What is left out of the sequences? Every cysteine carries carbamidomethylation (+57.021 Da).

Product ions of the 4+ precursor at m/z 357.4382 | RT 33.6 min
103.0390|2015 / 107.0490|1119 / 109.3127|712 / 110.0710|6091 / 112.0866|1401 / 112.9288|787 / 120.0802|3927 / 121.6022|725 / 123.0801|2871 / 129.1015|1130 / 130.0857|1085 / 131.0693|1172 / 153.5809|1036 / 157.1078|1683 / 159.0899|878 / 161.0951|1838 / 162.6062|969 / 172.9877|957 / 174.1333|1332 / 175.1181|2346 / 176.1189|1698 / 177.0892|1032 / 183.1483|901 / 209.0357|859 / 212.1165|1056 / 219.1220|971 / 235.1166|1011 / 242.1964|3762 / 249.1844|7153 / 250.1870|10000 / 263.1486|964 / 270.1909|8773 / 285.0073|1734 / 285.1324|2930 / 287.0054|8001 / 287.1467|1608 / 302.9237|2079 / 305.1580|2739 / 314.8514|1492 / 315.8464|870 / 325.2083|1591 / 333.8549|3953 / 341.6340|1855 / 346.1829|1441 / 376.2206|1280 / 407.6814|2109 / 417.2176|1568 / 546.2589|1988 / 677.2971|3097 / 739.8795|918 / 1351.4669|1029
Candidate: RIPVFHMEAGNR, confident
PTMs: none
Calculated mass: 1425.7299 Da
Error: -4.4 ppm
Share of listed intensity explained: 33%
Bond coverage: 7 of 11
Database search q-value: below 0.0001
Source protein: UDP-N-acetylglucosamine 2-epimerase (NITMOv2_3487, A0A0K2GG94)
Residues: 112-123
Protein's organism: Nitrospira moscoviensis
Precursor neutral mass: 1425.724 Da
Order not fixed by the main ion series: R1-I2, P3-F5, G10-N11
Annotation:
imm. H 110.0710
imm. R-NH3 112.0866
imm. F 120.0802
y1-H2O 157.1078
y1 175.1181
a2 242.1964
b2 270.1909
y3 346.1829
y7^2+ 407.6814
y4 417.2176
y5 546.2589
y6 677.2971

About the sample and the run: Taxonomy: Nitrospira moscoviensis. Conditions of this sample: run type: fraction series; strain: M-1; genome: NZ_CP011801.1; material: cells; medium: NOB mineral salts medium with nitrite; setting: membrane bioreactor, steady state; extract: soluble protein fraction, high pH reversed-phase fractionated; fraction: high pH fraction 6. Digest: trypsin. Which instrument? Q Exactive.